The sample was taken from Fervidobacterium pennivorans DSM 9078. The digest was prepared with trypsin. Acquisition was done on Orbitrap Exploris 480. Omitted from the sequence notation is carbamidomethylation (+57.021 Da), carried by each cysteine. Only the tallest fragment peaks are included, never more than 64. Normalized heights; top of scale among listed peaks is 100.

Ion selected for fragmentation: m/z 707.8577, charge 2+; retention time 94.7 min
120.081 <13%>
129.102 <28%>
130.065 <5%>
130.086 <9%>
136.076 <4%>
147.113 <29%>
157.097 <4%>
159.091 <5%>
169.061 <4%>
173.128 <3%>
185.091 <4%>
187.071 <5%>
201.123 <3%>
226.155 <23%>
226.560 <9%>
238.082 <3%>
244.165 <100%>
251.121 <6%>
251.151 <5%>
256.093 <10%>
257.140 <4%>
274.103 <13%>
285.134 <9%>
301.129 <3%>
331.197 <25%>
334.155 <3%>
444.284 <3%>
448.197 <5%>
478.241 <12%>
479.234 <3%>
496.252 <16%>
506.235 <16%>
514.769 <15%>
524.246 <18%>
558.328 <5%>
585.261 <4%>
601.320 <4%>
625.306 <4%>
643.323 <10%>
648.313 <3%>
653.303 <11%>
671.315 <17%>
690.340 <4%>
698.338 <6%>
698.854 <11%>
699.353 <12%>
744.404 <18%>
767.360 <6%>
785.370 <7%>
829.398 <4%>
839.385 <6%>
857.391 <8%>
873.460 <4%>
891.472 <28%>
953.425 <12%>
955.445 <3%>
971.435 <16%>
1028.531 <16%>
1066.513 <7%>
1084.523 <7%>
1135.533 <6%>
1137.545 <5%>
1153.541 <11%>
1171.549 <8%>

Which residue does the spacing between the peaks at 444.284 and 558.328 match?
Subtraction gives 114.044, which matches the residue mass of asparagine (N) (114.043).

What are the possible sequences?
EGSLHFWNLSPK
How sure: 99%

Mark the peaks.
ion	m/z
imm(F)	120.081
y1-H2O	129.102
y1-NH3	130.086
y1	147.113
int(SP-CO)	157.097
imm(W)	159.091
b2-H2O	169.061
int(SL-CO)	173.128
int(SP)	185.091
b2	187.071
int(SL)	201.123
y2-H2O	226.155
y2	244.165
int(LH)	251.151
b3-H2O	256.093
int(HF-CO)	257.140
b3	274.103
int(HF)	285.134
int(WN)	301.129
y3	331.197
int(FW)	334.155
y4	444.284
int(FWN)	448.197
a5	496.252
b5-H2O	506.235
y8²⁺	514.769
b5	524.246
y5	558.328
int(HFWN)	585.261
a6	643.323
b6-H2O	653.303
b6	671.315
precursor-H2O²⁺	698.854
precursor-NH3²⁺	699.353
y6	744.404
a7	829.398
b7-H2O	839.385
b7	857.391
y7-H2O	873.460
y7	891.472
b8-H2O	953.425
b8	971.435
y8	1028.531
b9-H2O	1066.513
b9	1084.523
b10-H2O	1153.541
b10	1171.549

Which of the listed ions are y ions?
y1, y2, y3, y4, y5, y6, y7 and y8.

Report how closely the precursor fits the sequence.
Taking 707.8593 as the calculated m/z, the error equals -2.3 ppm.

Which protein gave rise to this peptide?
ABC-type dipeptide transport system, periplasmic component (Ferpe_1837, H9UEE5), residues 476 to 487.